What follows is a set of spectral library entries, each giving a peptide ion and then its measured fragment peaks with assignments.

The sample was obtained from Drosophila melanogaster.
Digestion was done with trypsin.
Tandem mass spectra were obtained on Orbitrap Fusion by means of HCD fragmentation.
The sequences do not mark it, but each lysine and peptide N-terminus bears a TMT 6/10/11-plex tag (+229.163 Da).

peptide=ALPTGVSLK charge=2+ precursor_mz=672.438
120.081 [7.1] 136.076 [19.1] 175.119 [20.2]
176.160 [4.5] 186.153 [4.3] 188.160 [6.2]
201.123 [3.8] [internal SL] 230.170 [100.0] [whole tag] 248.180 [6.4]
273.212 [31.5] [a1] 301.207 [93.4] [b1] 327.202 [4.4]
349.243 [8.8] 359.212 [5.2] 376.275 [43.2] [y1]
377.238 [10.6] 386.296 [25.6] [a2] 414.291 [64.8] [b2]
430.249 [6.2] 462.327 [6.9] 489.359 [16.4] [y2]
490.322 [5.9] 508.287 [7.5] 527.339 [5.5]
561.359 [6.9] 576.391 [28.9] [y3] 577.318 [5.6]
588.310 [10.4] 597.845 [9.2] 624.313 [4.0]
638.311 [6.2] 640.863 [46.5] 641.365 [52.3]
644.397 [3.9] 669.413 [7.9] [b5] 675.460 [4.9] [y4]
691.361 [4.5] 701.392 [6.0] 732.481 [12.4] [y5]
740.487 [4.8] [a6] 768.481 [6.8] [b6] 773.437 [11.1]
775.462 [4.7] 791.403 [5.7] 806.388 [10.3]
830.437 [5.0] 833.529 [7.7] [y6] 855.513 [6.0] [b7]
877.425 [10.5] 904.488 [5.8] 913.445 [4.1]
930.582 [55.7] [y7] 936.503 [5.4] 1007.540 [5.1]
1041.504 [9.3] 1043.665 [6.4] [y8] 1044.667 [9.9]
1115.704 [4.6] 1122.593 [6.5] 1123.593 [16.8]
1186.740 [12.1] 1187.741 [16.0] 1188.745 [17.4]
1189.749 [17.9]
Certainty: 99%

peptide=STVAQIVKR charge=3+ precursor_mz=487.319
158.092 [7.9] [y1-NH3] 175.119 [43.4] [y1] 176.159 [4.5]
188.160 [5.6] 203.102 [4.0] 230.170 [70.9] [whole tag]
248.181 [14.3] 271.176 [8.2] 280.220 [5.9]
288.203 [100.0] 294.217 [10.4] 317.202 [7.0] [b1]
372.158 [5.7] 373.259 [16.4] 376.275 [27.8]
386.260 [5.1] 387.256 [10.3] 401.216 [4.3]
414.218 [4.2] 418.249 [13.7] [b2] 430.298 [4.5]
444.788 [6.2] 473.201 [15.9] 473.328 [18.4]
479.299 [4.4] 489.323 [4.4] [a3] 515.350 [10.2] [y2-NH3]
517.318 [22.1] [b3] 539.339 [8.6] 571.412 [4.2]
572.269 [7.2] 572.374 [4.0] [y8++] 572.875 [7.5]
587.427 [5.9] 588.355 [19.9] [b4] 614.418 [11.1] [y3-NH3]
615.311 [7.1] 615.890 [5.3] 616.390 [8.4]
618.386 [4.3] 628.313 [18.0] 631.397 [4.1]
643.393 [4.4] 644.901 [6.2] 651.408 [9.3]
651.909 [40.0] 652.409 [49.8] 653.413 [50.2]
687.296 [69.7] 716.413 [21.9] [b5] 727.503 [4.8] [y4-NH3]
817.477 [8.1] 818.475 [15.5] 818.532 [5.7]
820.484 [12.3] 820.540 [6.9] 829.498 [6.2] [b6]
943.624 [4.9] [y6] 944.628 [5.1] [y6 M+1] 1144.684 [4.8]
1145.685 [6.3] 1146.685 [7.2] 1149.700 [6.2]
1150.703 [8.1]
Certainty: 90%

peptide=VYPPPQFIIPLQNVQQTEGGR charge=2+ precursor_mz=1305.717
136.076 [5.9] [imm(Y)] 167.118 [3.2] [internal PP-CO] 175.119 [4.0] [y1]
176.160 [3.3] 188.159 [3.7] 195.113 [3.7] [internal PP]
226.118 [14.8] [internal PQ] 230.170 [82.0] [whole tag] 233.128 [3.6]
289.161 [15.1] [y3] 301.243 [59.9] [a1] 323.171 [10.1] [internal PPQ]
328.234 [3.0] 328.254 [7.9] 329.238 [100.0] [b1]
339.202 [7.5] [internal PLQ] 373.186 [20.7] [internal PQF] 420.224 [5.0] [internal PPPQ]
442.244 [8.6] 448.311 [4.1] 453.245 [4.9] [internal PLQN]
458.276 [4.2] 464.306 [23.8] [a2] 470.239 [15.9] [internal PPQF]
486.270 [12.9] [internal PQFI] 492.301 [80.8] [b2] 519.250 [4.8] [y5]
539.297 [5.2] 545.364 [4.3] 552.312 [6.2] [internal PLQNV]
555.329 [9.3] 567.291 [9.9] [internal PPPQF] 583.323 [18.7] [internal PPQFI]
589.354 [11.2] [b3] 599.355 [3.8] [internal PQFII] 647.309 [2.9] [y6]
652.381 [5.8] 663.349 [3.9] 668.412 [4.7]
680.375 [16.2] [internal PPPQFI] 696.407 [14.7] [internal PPQFII] 765.465 [4.4]
775.369 [6.2] [y7] 793.460 [12.8] 808.429 [3.0]
874.438 [4.3] [y8] 971.453 [3.4] [y9-NH3] 988.479 [4.6] [y9]
1011.542 [5.6] [y18++] 1012.043 [8.9] [y18++ M+1] 1058.589 [2.9] [b7]
1060.570 [2.9] 1116.537 [4.7] [y10] 1309.651 [6.4] [y12-NH3]
1326.673 [50.5] [y12] 1327.677 [53.1] [y12 M+1] 1439.759 [15.7] [y13]
1440.759 [17.5] [y13 M+1] 1552.841 [5.9] [y14] 1553.844 [7.9] [y14 M+1]
1699.910 [4.9] [y15] 1700.914 [6.8] [y15 M+1] 1925.017 [7.9] [y17]
1926.021 [13.4] [y17 M+1]
Certainty: 99%

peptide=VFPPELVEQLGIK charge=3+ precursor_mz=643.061
120.081 [2.1] [imm(F)] 143.118 [1.7] 147.076 [1.9]
185.165 [2.9] [internal LV-CO] 195.113 [1.3] [internal PP] 196.144 [1.4]
197.128 [2.3] 201.123 [3.9] [internal VE-CO] 212.103 [1.7]
213.159 [2.3] [internal LV] 214.155 [2.6] [internal QL-CO] 227.102 [2.6] [internal PE]
229.118 [7.6] [internal VE] 230.170 [20.1] [whole tag] 240.097 [11.6] [internal EQ-H2O]
242.150 [2.2] [internal QL] 258.108 [5.7] [internal EQ] 287.183 [11.2]
301.243 [5.6] [a1] 324.155 [6.5] [internal PPE] 329.238 [18.7] [b1]
335.709 [6.9] 340.186 [1.6] [internal PEL] 353.181 [1.5]
357.176 [3.1] [internal VEQ] 376.275 [59.5] [y1] 385.260 [1.5]
400.230 [7.8] 409.243 [2.2] 437.239 [5.0] [internal PPEL]
448.311 [3.2] [a2] 456.772 [6.6] 471.223 [1.4] [internal FPPE]
476.306 [55.7] [b2] 489.359 [24.0] [y2] 506.306 [1.5]
506.808 [2.3] 508.312 [1.4] 528.371 [1.5] [y3-H2O]
536.307 [2.0] [internal PPELV] 545.378 [1.3] 546.380 [100.0] [y3]
573.359 [5.7] [b3] 659.464 [26.2] [y4] 665.348 [2.7] [internal PPELVE]
711.423 [2.0] 769.514 [1.6] 770.494 [6.5] [y5-NH3]
771.459 [6.4] [a5] 787.523 [6.7] [y5] 798.448 [1.2]
799.454 [90.1] [b5] 881.529 [2.3] 884.544 [5.9] [a6]
894.528 [1.3] [b6-H2O] 898.556 [2.5] [y6-H2O] 912.538 [47.5] [b6]
916.565 [5.6] [y6] 984.612 [1.4] 1011.606 [9.4] [b7]
1012.609 [9.5] [b7 M+1] 1140.648 [6.5] [b8] 1141.651 [8.5] [b8 M+1]
1269.710 [1.6]
Certainty: 99%